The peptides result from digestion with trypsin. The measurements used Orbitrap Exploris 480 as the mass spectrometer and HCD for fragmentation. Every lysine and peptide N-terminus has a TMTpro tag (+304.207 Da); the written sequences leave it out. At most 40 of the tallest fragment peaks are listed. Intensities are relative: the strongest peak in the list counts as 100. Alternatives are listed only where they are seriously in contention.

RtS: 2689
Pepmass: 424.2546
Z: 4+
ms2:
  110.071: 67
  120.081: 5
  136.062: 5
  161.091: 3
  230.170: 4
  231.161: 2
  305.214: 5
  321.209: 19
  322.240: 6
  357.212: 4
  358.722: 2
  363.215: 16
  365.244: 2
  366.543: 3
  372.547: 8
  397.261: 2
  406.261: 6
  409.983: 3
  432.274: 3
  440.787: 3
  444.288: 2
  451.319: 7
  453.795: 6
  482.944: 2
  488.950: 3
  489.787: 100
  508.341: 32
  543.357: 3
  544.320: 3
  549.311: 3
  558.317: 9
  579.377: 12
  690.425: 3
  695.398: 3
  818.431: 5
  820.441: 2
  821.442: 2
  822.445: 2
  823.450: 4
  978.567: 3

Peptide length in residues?
Number of residues: 10.

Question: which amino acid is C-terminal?
Lysine, K.

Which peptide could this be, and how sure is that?
RVFVGDHAGK
Certainty: confident, 99%

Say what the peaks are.
110.071 [H immonium] | 120.081 [F immonium] | 231.161 [b1(2+)] | 305.214 [whole tag] | 358.722 [y4(2+)] | 372.547 [b7(3+)] | 432.274 [b5(2+)] | 451.319 [y1] | 489.787 [b6(2+)] | 508.341 [y2] | 543.357 [b2-NH3] | 549.311 [b7-H2O(2+)] | 558.317 [b7(2+)] | 579.377 [y3] | 690.425 [b3-NH3] | 978.567 [b6]